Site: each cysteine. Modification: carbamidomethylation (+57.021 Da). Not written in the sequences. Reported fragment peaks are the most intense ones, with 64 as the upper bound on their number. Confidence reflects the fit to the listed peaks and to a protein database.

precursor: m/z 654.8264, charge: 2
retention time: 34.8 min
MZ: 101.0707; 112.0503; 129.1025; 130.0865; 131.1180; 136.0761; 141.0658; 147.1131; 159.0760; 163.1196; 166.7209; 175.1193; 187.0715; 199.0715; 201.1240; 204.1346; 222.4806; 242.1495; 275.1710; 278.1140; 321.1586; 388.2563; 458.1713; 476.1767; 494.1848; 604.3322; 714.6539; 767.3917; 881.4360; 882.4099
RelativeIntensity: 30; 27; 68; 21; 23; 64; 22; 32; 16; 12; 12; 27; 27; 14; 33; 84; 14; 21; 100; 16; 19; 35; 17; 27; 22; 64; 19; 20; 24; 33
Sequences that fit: {"ADIQNYSEIAGK": 0.99}
Mods: none | Elemental formula: C56H89N15O21 | Mass error: +1.9 ppm | Share of listed intensity explained: 68% | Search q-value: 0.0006
Matched peaks:
m/z 101.0707: imm(Q)
m/z 129.1025: y1-18
m/z 130.0865: y1-17
m/z 136.0761: imm(Y)
m/z 147.1131: y1
m/z 159.0760: a2
m/z 187.0715: b2
m/z 204.1346: y2
m/z 242.1495: internal-IQ
m/z 275.1710: y3
m/z 278.1140: internal-NY
m/z 388.2563: y4
m/z 494.1848: internal-NYSE
m/z 604.3322: y6
m/z 767.3917: y7
m/z 881.4360: y8

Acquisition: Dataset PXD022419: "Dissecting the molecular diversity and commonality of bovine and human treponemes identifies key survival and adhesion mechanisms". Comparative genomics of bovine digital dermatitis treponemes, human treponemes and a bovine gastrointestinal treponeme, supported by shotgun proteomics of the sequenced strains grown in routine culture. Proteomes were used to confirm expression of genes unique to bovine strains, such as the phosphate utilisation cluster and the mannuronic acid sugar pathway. enzyme=trypsin. The peptides were measured on Q Exactive.